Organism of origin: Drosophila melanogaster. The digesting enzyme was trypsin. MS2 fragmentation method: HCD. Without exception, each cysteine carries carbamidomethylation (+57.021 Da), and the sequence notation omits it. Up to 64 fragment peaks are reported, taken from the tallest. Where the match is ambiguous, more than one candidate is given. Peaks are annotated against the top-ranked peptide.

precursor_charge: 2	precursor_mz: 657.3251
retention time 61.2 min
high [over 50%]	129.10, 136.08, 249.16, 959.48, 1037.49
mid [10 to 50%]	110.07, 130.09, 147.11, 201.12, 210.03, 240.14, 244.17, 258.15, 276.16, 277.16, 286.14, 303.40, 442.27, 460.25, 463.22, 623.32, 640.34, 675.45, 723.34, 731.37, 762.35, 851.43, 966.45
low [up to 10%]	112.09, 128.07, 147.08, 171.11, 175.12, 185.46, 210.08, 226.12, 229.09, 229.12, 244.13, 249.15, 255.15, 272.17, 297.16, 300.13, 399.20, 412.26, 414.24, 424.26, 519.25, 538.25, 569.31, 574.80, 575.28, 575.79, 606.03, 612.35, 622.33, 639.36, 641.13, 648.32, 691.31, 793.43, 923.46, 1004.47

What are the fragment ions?
  129.10 y1-H2O
  130.09 y1-NH3
  136.08 immonium Y
  147.11 y1
  244.13 int DK
  249.16 a2
  258.15 y2-H2O
  276.16 y2
  277.16 b2
  463.22 b4
  519.25 y9(2+)
  538.25 y4
  575.79 y10(2+)
  648.32 parent-H2O(2+)
  723.34 y6
  851.43 y7
  923.46 b8
  966.45 y8
  1037.49 y9

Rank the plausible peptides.
YLADKGQFDEK (prob. 99%)

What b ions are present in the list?
b2, b4 and b8.

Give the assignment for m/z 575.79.
You are looking at y10(2+) at m/z 575.79, which corresponds to the last 10 residues (LADKGQFDEK), charge 2+.